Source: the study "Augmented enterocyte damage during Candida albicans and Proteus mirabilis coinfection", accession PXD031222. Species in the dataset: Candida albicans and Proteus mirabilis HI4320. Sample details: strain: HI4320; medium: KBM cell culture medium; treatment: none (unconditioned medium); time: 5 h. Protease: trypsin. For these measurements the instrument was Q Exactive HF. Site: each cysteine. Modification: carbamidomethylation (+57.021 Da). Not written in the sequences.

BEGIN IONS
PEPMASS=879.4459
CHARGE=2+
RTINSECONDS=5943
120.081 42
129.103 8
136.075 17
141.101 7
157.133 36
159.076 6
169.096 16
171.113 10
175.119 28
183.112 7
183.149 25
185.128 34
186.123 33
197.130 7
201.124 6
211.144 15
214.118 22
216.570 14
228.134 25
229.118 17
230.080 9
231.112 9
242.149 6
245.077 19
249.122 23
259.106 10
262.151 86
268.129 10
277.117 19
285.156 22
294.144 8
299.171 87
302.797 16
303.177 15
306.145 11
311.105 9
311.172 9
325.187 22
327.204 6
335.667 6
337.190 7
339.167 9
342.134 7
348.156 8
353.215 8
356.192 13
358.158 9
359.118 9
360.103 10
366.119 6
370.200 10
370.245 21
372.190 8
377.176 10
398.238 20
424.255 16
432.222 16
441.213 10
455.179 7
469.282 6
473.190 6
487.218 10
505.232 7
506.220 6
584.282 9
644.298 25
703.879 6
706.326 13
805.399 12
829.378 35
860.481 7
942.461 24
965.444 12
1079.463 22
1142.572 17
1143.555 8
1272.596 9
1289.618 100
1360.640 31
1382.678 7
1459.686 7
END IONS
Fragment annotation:
1289.618 → y11
299.171 → b3
262.151 → y2
157.133 → a2
185.128 → b2
1360.640 → y12
175.119 → y1
325.187 → int(PIN)
285.156 → int(NVA)
1079.463 → y9
370.245 → a4
398.238 → b4
706.326 → y6
805.399 → y7
965.444 → y8
377.176 → y3
358.158 → int(LED)
1272.596 → y11-NH3
584.282 → int(PINCV)
327.204 → int(LNV)
469.282 → b5
506.220 → y4
Best candidate: ALNVAPINCVSLEDSR (firm)
Molecular formula: C73H124N22O26S
Error: -0.3 ppm
Bonds covered: 12 of 15
Species: Proteus mirabilis
Precursor neutral mass: 1756.877 Da